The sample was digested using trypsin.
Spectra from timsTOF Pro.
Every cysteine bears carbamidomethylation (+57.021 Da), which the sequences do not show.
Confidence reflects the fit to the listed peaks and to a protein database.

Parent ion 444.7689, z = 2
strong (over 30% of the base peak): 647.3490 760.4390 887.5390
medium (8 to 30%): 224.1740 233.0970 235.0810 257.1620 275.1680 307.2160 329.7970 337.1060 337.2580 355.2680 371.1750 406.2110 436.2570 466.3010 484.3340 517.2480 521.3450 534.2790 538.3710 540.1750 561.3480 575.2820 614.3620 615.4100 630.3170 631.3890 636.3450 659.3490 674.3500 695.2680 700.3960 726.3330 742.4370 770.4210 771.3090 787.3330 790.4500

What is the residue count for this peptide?
Number of residues: 7.

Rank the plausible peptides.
{"KLLQMQK": "99%"}

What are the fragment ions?
b2-H2O 224.17, y2-H2O 257.16, y2 275.17, b3-H2O 337.26, b3 355.27, y3 406.21, precursor-NH3++ 436.26, b4-NH3 466.30, y4-NH3 517.25, y4 534.28, b5 614.36, y5-NH3 630.32, y5 647.35, b6 742.44, y6 760.44

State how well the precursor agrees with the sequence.
The calculated value is m/z 444.7704, and the resulting error is -3.4 ppm.

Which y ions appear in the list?
y2, y3, y4, y5 and y6.